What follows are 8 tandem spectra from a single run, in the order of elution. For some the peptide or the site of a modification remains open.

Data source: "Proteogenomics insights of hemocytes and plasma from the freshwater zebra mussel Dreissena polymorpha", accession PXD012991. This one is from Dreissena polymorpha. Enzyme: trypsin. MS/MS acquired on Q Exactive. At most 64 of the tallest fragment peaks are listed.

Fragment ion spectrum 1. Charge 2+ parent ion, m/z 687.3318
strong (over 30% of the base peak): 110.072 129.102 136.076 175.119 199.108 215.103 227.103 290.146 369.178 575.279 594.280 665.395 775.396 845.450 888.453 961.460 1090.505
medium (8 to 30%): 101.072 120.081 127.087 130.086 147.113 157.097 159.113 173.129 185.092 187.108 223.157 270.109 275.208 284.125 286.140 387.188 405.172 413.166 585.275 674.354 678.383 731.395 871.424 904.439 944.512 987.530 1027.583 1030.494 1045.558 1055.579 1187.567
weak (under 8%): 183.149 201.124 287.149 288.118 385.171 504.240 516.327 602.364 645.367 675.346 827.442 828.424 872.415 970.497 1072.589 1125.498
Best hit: VSPEGETVAVDDR
Est. probability: 75%
Assigned peaks:
  175.12 y(1)
  290.15 y(2)
  405.17 y(3)
  504.24 y(4)
  575.28 y(5)
  674.35 y(6)
  775.40 y(7)
  904.44 y(8)
  961.46 y(9)
  1090.51 y(10)
  1187.57 y(11)
  594.28 y(11)²⁺
  187.11 b(2)
  585.28 y(11)-H2O²⁺
  159.11 a(2)
  270.11 GET-H2O internal
  284.13 PEG internal
  286.14 AVD internal
  288.12 GET internal
  387.19 GETV internal
  413.17 PEGE internal

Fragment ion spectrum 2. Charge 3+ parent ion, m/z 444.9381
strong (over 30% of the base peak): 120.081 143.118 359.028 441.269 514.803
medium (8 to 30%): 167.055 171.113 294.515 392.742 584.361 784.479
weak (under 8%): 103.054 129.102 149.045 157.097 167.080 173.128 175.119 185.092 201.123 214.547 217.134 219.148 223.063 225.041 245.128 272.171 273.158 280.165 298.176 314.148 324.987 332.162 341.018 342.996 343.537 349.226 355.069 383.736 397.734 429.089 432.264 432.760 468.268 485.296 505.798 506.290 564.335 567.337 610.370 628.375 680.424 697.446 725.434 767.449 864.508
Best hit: no reliable match

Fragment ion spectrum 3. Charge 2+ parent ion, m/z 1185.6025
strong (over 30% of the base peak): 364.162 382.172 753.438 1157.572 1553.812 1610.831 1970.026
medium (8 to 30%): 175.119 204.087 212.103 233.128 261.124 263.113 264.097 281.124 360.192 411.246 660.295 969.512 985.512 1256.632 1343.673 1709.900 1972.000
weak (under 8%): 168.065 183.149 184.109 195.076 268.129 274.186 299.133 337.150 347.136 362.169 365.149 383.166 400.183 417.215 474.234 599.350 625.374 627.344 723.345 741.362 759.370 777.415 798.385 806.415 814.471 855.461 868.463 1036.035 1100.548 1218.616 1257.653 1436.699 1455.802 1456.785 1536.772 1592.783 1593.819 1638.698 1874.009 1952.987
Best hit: NPSTPYVGPISVGMTDGATIHVR with an M+1 precursor
Est. probability: 99%
Intensity explained: 77%
Assigned peaks:
  175.12 y(1)
  274.19 y(2)
  411.25 y(3)
  625.37 y(5)
  753.44 y(7)
  868.46 y(8)
  969.51 y(9)
  1100.55 y(10)
  1157.57 y(11)
  1256.63 y(12)
  1343.67 y(13)
  1553.81 y(15)
  777.42 y(15)²⁺
  1610.83 y(16)
  1709.90 y(17)
  855.46 y(17)²⁺
  1970.03 y(19)
  985.51 y(19)²⁺
  1036.04 y(20)²⁺
  212.10 b(2)
  299.13 b(3)
  400.18 b(4)
  660.30 b(6)
  759.37 b(7)
  1536.77 y(15)-NH3
  1593.82 y(16)-NH3
  1952.99 y(19)-NH3
  195.08 b(2)-NH3
  281.12 b(3)-H2O
  382.17 b(4)-H2O
  741.36 b(7)-H2O
  798.39 b(8)-H2O
  184.11 a(2)
  233.13 PY-CO internal
  261.12 PY internal
  360.19 PYV internal
  362.17 TPY internal
  417.22 PYVG internal

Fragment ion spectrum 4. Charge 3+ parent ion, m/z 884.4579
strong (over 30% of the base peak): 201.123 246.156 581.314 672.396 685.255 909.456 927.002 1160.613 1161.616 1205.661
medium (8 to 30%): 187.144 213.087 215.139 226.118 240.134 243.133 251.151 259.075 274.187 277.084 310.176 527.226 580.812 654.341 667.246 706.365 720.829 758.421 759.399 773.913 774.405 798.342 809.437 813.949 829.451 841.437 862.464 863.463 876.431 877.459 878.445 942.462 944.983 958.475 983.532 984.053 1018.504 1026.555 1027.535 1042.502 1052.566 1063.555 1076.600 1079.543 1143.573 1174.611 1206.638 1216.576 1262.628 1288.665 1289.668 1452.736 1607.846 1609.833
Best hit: LTGHTGTVC[Carbamidomethyl]SLAGGKFGTLLSGSWDK with an M+1 precursor
Est. probability: 55%
Assigned peaks:
  1063.56 y(10)
  1452.74 y(14)
  862.46 y(17)²⁺
  942.46 y(18)²⁺
  215.14 b(2)
  187.14 a(2)
  878.45 p-NH3³⁺

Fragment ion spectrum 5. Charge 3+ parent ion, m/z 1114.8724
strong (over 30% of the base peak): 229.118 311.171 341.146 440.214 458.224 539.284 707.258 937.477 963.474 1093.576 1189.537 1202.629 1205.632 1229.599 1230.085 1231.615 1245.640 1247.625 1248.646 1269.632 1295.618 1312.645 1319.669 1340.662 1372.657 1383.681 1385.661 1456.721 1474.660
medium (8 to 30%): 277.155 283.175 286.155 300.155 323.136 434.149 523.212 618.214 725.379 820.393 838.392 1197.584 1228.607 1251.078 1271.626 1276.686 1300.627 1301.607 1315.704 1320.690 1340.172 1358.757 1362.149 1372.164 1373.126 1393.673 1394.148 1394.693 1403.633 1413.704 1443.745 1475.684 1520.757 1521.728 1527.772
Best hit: not identified

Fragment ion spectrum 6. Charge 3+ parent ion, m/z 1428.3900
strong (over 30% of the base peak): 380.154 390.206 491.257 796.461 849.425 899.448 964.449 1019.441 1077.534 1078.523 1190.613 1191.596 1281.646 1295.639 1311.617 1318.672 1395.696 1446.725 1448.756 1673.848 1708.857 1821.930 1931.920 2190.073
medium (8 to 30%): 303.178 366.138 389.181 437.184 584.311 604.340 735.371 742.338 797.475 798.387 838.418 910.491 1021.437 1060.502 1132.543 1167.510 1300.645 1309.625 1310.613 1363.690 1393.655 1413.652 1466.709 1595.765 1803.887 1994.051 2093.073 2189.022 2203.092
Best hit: LGREQIVNQQDNAELLTAVEQEENIQQLLDNMLTSQR with an M+2 precursor
Est. probability: 98%
Intensity explained: 67%
Assigned peaks:
  303.18 y(2)
  390.21 y(3)
  491.26 y(4)
  604.34 y(5)
  735.37 y(6)
  849.43 y(7)
  964.45 y(8)
  1077.53 y(9)
  1190.61 y(10)
  1318.67 y(11)
  1446.73 y(12)
  1673.85 y(14)
  1931.92 y(16)
  2189.02 y(18)
  584.31 b(5)
  796.46 b(7)
  910.49 b(8)
  1281.65 b(11)
  1395.70 b(12)
  1466.71 b(13)
  1595.77 b(14)
  798.39 b(14)²⁺
  1708.86 b(15)
  1821.93 b(16)
  1994.05 b(18)
  2093.07 b(19)
  1060.50 y(9)-NH3
  1300.65 y(11)-H2O
  1295.64 b(23)-H2O²⁺

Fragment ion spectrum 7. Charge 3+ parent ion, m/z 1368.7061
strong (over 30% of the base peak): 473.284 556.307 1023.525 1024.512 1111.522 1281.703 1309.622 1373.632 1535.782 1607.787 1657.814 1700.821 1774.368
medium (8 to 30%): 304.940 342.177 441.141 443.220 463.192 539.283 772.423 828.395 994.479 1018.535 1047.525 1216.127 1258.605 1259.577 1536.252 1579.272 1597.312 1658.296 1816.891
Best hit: LTNNLFSVGSGSVYAYGVLDSGYRWDLPVAEALDLGQR with an M+1 precursor
Est. probability: 90%
Intensity explained: 59%
Assigned peaks:
  473.28 y(4)
  772.42 y(7)
  1281.70 y(12)
  1023.53 y(18)²⁺
  1535.78 y(28)²⁺
  1579.27 y(29)²⁺
  1607.79 y(30)²⁺
  1700.82 y(32)²⁺
  1774.37 y(33)²⁺
  443.22 b(4)
  556.31 b(5)
  539.28 b(5)-NH3
  1657.81 b(31)-NH3²⁺
  342.18 NNL internal

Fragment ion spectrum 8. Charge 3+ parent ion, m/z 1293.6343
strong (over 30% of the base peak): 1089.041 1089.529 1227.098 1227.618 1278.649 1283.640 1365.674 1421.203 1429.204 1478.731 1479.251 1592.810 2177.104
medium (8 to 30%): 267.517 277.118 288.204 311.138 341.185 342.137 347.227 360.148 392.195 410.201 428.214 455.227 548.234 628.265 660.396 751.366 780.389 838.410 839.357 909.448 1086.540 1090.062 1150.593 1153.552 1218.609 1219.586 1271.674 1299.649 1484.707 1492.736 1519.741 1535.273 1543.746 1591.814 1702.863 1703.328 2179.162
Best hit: GTNSLGDFEVQYIFEPEAC[Carbamidomethyl]KVVDEFRADLAEISK with an M+2 precursor
Est. probability: 90%
Intensity explained: 45%
Assigned peaks:
  347.23 y(3)
  660.40 y(6)
  1278.65 y(11)
  1492.74 y(13)
  1591.81 y(14)
  2177.10 y(19)
  1089.04 y(19)²⁺
  1153.55 y(20)²⁺
  1227.10 y(21)²⁺
  1283.64 y(22)²⁺
  1429.20 y(24)²⁺
  1478.73 y(25)²⁺
  360.15 b(4)
  1702.86 y(15)-NH3
  1218.61 y(21)-NH3²⁺
  342.14 b(4)-H2O
  455.23 b(5)-H2O
  628.27 b(7)-NH3
  1592.81 y(14) isotope